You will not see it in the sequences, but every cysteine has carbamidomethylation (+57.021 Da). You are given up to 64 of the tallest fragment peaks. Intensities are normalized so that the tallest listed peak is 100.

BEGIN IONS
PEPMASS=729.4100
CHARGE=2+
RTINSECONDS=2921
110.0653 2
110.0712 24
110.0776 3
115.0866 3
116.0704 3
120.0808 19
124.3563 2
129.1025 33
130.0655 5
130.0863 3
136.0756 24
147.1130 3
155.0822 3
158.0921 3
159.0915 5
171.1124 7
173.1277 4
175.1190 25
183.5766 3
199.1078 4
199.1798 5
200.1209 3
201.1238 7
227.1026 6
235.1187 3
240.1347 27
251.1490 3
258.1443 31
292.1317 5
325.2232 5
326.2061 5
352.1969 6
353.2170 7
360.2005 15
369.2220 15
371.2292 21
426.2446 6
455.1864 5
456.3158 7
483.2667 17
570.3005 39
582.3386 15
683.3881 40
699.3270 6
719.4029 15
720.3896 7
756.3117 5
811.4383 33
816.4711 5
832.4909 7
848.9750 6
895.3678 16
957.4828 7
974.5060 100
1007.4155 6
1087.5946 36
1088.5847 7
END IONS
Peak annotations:
y1	175.1190
y3	369.2220
y4	426.2446
y5	483.2667
y6	570.3005
y7	683.3881
y8	811.4383
y9	974.5060
y10	1087.5946
b2	171.1124
b3	258.1443
b4	371.2292
y1-17	158.0921
y3-17	352.1969
y9-17	957.4828
b3-18	240.1347
b4-18	353.2170
int. GP	155.0822
int. SL-28	173.1277
int. SL	201.1238
int. YQ	292.1317
immonium Y	136.0756
Best hit: LGSLLYQLSGGPPR (0.99)
Modifications: none
Elemental formula: C66H108N18O19
Theoretical neutral mass: 1456.8038 Da
Cleavages seen: 11 of 13
Protein match: Uronyl 2-sulfotransferase (UST, Q9Y2C2)
Measured neutral mass: 1456.805 Da

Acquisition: Sample species: Homo sapiens. Spectra were acquired by HCD fragmentation.